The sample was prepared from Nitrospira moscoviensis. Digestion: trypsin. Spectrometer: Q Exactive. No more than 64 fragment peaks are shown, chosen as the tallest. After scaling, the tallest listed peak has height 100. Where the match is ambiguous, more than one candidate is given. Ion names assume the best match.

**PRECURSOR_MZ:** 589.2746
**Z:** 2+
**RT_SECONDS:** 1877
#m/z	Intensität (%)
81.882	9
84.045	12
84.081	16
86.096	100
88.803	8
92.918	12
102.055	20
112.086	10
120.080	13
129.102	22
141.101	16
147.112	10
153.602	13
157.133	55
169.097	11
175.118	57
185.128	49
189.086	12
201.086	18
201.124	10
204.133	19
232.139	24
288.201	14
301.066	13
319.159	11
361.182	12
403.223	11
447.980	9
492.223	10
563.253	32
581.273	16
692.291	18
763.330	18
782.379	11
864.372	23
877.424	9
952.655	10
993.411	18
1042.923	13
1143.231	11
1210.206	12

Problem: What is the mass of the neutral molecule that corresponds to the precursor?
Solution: Using (m/z − 1.00728) × 2, the mass is 1176.535 Da.

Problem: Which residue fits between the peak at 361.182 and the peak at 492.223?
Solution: The step is 131.041; methionine (M) has residue mass 131.040 and matches it.

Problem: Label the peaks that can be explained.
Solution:
- imm(L/I), 86.096
- imm(E), 102.055
- imm(R-NH3), 112.086
- a2, 157.133
- y1, 175.118
- b2, 185.128
- internal-AE, 201.086
- y3, 361.182
- y4, 492.223
- y5, 563.253
- y6, 692.291
- y7, 763.330
- y8, 864.372
- y9, 993.411

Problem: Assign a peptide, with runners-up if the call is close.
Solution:
  LAETAEAMADR (confidence 0.99)

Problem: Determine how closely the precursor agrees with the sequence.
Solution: Computed m/z 589.2795, giving -8.3 ppm error.

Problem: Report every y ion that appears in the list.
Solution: y1, y3, y4, y5, y6, y7, y8 and y9.